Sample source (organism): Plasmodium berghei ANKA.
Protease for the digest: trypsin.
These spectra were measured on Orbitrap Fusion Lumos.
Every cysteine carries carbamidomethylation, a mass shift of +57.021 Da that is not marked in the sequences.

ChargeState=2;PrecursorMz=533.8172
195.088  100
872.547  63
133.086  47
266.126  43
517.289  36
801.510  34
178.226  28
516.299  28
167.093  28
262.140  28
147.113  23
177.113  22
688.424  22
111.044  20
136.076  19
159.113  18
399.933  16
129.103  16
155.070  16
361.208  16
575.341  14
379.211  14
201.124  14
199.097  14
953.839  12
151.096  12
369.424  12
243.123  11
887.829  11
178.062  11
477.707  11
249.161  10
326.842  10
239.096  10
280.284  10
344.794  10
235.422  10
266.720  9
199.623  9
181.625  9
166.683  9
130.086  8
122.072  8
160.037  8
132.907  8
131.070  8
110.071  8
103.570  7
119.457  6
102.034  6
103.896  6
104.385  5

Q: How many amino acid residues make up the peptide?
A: Peptide length = 10 residues.

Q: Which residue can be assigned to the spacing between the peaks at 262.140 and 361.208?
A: Between the peaks lies a gap of 99.068, matching valine (V), for which the residue mass is 99.068.

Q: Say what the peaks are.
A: imm(H) = 110.071; y1-H2O = 129.103; y1-NH3 = 130.086; y1 = 147.113; a2 = 167.093; b2 = 195.088; y2 = 262.140; b3 = 266.126; y3 = 361.208; b4 = 379.211; y5 = 575.341; y6 = 688.424; y7 = 801.510; y8 = 872.547

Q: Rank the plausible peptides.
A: GHALLTLVDK
Reliability: confident

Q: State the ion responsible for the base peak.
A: The ion b2 accounts for m/z 195.088: the first 2 residues (GH), charge 1+.